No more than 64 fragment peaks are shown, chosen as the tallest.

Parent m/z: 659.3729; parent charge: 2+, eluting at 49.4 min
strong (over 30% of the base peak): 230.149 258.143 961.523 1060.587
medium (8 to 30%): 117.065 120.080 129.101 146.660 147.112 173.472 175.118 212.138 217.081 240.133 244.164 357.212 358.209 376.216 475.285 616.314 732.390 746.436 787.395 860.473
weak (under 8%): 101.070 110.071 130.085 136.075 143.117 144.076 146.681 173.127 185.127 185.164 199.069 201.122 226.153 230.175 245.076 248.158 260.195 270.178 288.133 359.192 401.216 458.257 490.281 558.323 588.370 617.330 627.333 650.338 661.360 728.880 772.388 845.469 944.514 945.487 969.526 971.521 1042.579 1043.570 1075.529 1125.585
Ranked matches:
  [+57.0215]-SLVTNGTLVQTK (confidence 0.65)
Observed mass: 1316.731 Da
Fragment ions:
- 147.112: y_1
- 248.158: y_2
- 376.216: y_3
- 475.285: y_4
- 588.370: y_5
- 746.436: y_7
- 860.473: y_8
- 961.523: y_9
- 1060.587: y_10
- 258.143: b_2
- 357.212: b_3
- 458.257: b_4
- 129.101: y_1-H2O
- 130.085: y_1-NH3
- 358.209: y_3-H2O
- 359.192: y_3-NH3
- 1042.579: y_10-H2O
- 1043.570: y_10-NH3
- 240.133: b_2-H2O
- 117.065: a_1
- 230.149: a_2
- 173.127: internal VT-CO
- 201.122: internal VT
- 101.070: Imm-Q

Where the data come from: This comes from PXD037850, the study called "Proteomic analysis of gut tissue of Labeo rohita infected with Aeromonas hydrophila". Origin (species): Labeo rohita. Sample details: material: intestine tissue; treatment: vehicle (PBS injection); time: 48 hours post infection. The digest was prepared with trypsin. Instrument: Orbitrap Fusion; fragmentation: HCD.